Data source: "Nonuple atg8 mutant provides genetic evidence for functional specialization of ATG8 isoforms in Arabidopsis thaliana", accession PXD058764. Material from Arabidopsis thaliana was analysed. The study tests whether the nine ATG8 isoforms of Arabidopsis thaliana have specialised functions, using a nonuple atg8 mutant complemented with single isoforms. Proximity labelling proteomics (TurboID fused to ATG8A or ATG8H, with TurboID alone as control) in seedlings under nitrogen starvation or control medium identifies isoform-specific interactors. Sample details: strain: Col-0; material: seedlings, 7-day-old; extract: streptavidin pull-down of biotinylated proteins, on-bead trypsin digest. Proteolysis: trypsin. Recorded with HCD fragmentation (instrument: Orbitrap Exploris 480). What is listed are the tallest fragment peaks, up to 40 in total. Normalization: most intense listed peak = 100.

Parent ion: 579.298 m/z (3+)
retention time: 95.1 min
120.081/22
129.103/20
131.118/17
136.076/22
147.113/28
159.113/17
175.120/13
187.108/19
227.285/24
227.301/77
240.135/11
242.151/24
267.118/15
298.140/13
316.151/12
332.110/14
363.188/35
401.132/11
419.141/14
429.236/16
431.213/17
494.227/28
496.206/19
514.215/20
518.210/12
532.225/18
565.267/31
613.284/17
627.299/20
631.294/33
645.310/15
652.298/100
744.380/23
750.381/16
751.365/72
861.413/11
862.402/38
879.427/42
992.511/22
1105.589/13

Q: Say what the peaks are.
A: y(6) = 652.298, y(7) = 751.365, y(8) = 879.427, y(8)-NH3 = 862.402, y(3) = 363.188, b(6) = 631.294, y(5) = 565.267, y(4) = 494.227, y(1) = 147.113, internal LQ = 242.151, b(7) = 744.380, y(9) = 992.511, y(1)-H2O = 129.103, b(2) = 187.108, a(2) = 159.113, b(6)-H2O = 613.284, y(8)-H2O^2+ = 431.213, internal DSLL = 429.236, internal SEDS = 419.141, internal SED = 332.110, b(3)-H2O = 298.140, y(10) = 1105.589, b(3) = 316.151, b(5) = 518.210, y(8)-H2O = 861.413

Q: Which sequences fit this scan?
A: {"VSEDSLLLQVSAMSEK": 0.99}

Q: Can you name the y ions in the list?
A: y1, y3, y4, y5, y6, y7, y8, y9 and y10.